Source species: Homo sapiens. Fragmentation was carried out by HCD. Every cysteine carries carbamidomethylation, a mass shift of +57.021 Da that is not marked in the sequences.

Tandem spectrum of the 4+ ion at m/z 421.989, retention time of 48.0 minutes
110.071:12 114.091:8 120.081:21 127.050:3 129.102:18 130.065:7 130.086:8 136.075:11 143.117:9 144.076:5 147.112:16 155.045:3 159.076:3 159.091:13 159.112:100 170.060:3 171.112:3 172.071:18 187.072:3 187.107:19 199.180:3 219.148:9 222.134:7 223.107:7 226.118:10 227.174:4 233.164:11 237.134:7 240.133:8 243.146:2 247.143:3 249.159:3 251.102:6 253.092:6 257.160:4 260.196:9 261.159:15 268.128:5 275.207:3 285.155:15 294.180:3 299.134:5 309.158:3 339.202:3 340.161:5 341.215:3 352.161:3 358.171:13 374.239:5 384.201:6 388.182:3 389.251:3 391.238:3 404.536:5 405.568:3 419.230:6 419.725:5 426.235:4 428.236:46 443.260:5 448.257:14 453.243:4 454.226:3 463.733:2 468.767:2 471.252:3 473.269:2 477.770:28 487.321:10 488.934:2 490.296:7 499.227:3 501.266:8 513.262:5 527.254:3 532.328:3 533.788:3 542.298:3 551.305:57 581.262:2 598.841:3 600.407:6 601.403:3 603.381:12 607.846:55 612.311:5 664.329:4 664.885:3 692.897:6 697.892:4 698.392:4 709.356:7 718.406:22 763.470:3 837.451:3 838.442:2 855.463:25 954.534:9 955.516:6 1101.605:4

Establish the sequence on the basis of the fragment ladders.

Precursor at m/z 421.989 and 4+, hence neutral mass 1683.927 Da.

We read the y series from the C-terminus, starting from water plus a proton (19.018):
y1 147.112: +128.094 = K
y2 275.207: +128.095 = K
y3 389.251: +114.044 = N
y4 490.296: +101.045 = T
y5 603.381: +113.085 = L/I
y6 718.406: +115.025 = D
y7 855.463: +137.057 = H
y8 954.534: +99.071 = V
y9 1101.605: +147.071 = F
From the end of the y ladder to the whole peptide (MH+): 583.33 = a gap, left open

b-ion series, N-terminus onward, starting at 1.007 (a proton):
b2 187.107: +186.100 = a gap, perhaps S + V
b4 358.171: +171.064 = a gap, perhaps G + N
b5 471.252: +113.081 = L/I

Given the precursor mass, the b ion at 471.252 and the y ion at 1101.605 break bonds that are 113.08 apart: L/I

Partial sequence: <186.100><171.064>LLFVHDLTNKK. Any L could be I.

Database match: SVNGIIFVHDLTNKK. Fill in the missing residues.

Gap 186.100 -> SV (186.100)
Gap 171.064 -> NG (171.064)
Its calculated mass is 1683.931 Da, and the precursor gives 1683.927.

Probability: 0.99
Peaks accounted for:
* 147.112 = y1
* 275.207 = y2
* 389.251 = y3
* 490.296 = y4
* 603.381 = y5
* 718.406 = y6
* 855.463 = y7
* 428.236 = y7++
* 954.534 = y8
* 477.770 = y8++
* 1101.605 = y9
* 551.305 = y9++
* 607.846 = y10++
* 405.568 = y10+++
* 443.260 = y11+++
* 692.897 = y12++
* 187.107 = b2
* 358.171 = b4
* 471.252 = b5
* 129.102 = y1-H2O
* 130.086 = y1-NH3
* 473.269 = y4-NH3
* 837.451 = y7-H2O
* 838.442 = y7-NH3
* 419.230 = y7-H2O++
* 419.725 = y7-NH3++
* 468.767 = y8-H2O++
* 542.298 = y9-H2O++
* 598.841 = y10-H2O++
* 340.161 = b4-H2O
* 453.243 = b5-H2O
* 454.226 = b5-NH3
* 159.112 = a2
* 143.117 = int GI-CO
* 144.076 = int NG-CO
* 171.112 = int GI
* 172.071 = int NG
* 199.180 = int II-CO
* 219.148 = int FV-CO
* 227.174 = int II
* 233.164 = int IF-CO
* 237.134 = int VH
* 243.146 = int NK
* 247.143 = int FV
* 253.092 = int HD
* 261.159 = int IF
* 285.155 = int NGI
* 352.161 = int VHD
* 374.239 = int IIF
* 384.201 = int FVH
* 499.227 = int FVHD
* 110.071 = immonium H
* 120.081 = immonium F